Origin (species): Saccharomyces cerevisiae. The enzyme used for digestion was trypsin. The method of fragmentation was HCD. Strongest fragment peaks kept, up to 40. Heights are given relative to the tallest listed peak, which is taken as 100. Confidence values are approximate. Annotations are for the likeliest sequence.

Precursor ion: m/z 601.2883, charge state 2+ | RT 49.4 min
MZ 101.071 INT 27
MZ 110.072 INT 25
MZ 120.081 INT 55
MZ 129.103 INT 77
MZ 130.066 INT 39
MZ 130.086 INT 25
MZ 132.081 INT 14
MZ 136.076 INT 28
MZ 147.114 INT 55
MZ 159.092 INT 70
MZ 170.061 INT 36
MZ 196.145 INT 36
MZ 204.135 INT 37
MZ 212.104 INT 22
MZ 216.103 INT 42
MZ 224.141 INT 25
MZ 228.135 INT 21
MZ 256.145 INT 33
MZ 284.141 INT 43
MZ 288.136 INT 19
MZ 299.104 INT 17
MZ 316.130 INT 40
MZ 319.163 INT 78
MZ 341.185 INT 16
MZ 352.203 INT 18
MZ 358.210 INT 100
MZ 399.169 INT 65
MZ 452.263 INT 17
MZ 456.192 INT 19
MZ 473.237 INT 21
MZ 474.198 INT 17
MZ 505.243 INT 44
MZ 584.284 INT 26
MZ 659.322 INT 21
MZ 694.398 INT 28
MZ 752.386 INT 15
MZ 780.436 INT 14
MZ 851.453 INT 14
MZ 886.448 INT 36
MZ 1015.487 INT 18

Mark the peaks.
147.11 y1; 358.21 y3; 473.24 y4; 659.32 y5; 886.45 y7; 1015.49 y8; 316.13 b2; 129.10 y1-H2O; 130.09 y1-NH3; 341.19 y3-NH3; 288.14 a2; 399.17 int. WDP; 101.07 Q immonium; 159.09 W immonium

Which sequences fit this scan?
  WEVQWDPNK [99%]

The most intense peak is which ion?
The annotation at m/z 358.210 is y3, which stands for the last 3 residues (PNK), charge 1+.

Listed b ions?
b2.

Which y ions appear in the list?
y1, y3, y4, y5, y7 and y8.